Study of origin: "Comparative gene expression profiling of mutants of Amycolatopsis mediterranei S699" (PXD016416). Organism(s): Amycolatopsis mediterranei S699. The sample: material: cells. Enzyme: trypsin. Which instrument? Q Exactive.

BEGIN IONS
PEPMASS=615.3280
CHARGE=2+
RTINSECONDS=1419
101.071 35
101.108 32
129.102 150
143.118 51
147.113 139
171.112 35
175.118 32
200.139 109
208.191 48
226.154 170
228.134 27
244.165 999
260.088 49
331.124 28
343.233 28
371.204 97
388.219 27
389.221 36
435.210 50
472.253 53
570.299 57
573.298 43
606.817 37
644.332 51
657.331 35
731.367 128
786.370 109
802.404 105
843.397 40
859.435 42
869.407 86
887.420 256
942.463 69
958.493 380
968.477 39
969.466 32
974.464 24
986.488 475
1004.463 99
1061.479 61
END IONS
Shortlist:
- RVDQASETVPK [high]
Modified residues: none; Elemental formula: C51H88N16O19; Theoretical neutral mass: 1228.6412 Da; Error: +0.2 ppm; Matched intensity: 73%; Bond coverage: 7 of 10; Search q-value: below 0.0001; Precursor neutral mass: 1228.641 Da
Peak identities: immonium Q (101.071), immonium K (101.108), y(1)-18 (129.102), y(1) (147.113), y(2)-18 (226.154), y(2) (244.165), y(3) (343.233), b(3) (371.204), b(8)-18^2 (435.210), b(5) (570.299), precursor-17^2 (606.817), b(6) (657.331), b(7) (786.370), b(8)-18 (869.407), b(8) (887.420), a(9) (958.493), b(9)-18 (968.477), b(9)-17 (969.466), b(9) (986.488)